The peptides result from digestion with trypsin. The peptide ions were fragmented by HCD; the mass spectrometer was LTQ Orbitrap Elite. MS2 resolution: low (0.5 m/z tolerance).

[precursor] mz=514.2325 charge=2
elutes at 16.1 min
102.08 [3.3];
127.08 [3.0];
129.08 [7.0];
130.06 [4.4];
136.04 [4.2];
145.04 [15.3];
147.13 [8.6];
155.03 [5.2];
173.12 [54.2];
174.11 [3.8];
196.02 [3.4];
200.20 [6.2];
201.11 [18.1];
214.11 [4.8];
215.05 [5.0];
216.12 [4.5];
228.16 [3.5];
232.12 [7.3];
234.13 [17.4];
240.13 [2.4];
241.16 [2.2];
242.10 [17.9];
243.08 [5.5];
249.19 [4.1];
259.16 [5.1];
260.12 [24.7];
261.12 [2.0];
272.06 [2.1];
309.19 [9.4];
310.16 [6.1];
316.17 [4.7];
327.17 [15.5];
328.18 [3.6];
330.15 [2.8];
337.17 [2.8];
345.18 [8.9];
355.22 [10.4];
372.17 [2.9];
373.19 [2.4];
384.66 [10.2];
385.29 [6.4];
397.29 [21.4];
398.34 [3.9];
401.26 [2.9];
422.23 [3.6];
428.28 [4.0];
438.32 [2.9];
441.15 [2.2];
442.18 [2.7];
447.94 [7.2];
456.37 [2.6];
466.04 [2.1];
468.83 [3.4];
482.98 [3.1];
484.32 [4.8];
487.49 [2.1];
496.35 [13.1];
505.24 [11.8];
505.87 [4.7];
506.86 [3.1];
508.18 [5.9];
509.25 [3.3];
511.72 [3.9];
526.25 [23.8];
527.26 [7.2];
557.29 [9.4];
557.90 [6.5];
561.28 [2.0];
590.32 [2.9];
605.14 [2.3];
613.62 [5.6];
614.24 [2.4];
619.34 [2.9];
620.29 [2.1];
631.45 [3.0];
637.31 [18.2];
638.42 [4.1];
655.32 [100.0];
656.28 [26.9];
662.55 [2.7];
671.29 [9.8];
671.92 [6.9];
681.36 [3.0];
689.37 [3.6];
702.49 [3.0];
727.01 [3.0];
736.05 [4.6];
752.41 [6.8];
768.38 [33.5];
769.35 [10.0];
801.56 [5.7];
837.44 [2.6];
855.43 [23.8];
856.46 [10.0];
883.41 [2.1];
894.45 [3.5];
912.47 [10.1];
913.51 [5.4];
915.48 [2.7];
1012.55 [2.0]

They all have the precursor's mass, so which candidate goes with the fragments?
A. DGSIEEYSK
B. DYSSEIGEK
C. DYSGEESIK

A, i.e. DGSIEEYSK.

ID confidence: high
Annotation:
| m/z | ion |
|---|---|
| 129.08 | y1-H2O |
| 136.04 | Y immonium |
| 145.04 | a2 |
| 147.13 | y1 |
| 155.03 | b2-H2O |
| 173.12 | b2 |
| 232.12 | a3 |
| 234.13 | y2 |
| 242.10 | b3-H2O |
| 260.12 | b3 |
| 345.18 | a4 |
| 355.22 | b4-H2O |
| 384.66 | y6++ |
| 397.29 | y3 |
| 398.34 | y3 M+1 |
| 484.32 | b5-H2O |
| 505.24 | p-H2O++ |
| 526.25 | y4 |
| 527.26 | y4 M+1 |
| 637.31 | y5-H2O |
| 638.42 | y5-H2O M+1 |
| 655.32 | y5 |
| 656.28 | y5 M+1 |
| 768.38 | y6 |
| 769.35 | y6 M+1 |
| 837.44 | y7-H2O |
| 855.43 | y7 |
| 856.46 | y7 M+1 |
| 894.45 | y8-H2O |
| 912.47 | y8 |
| 913.51 | y8 M+1 |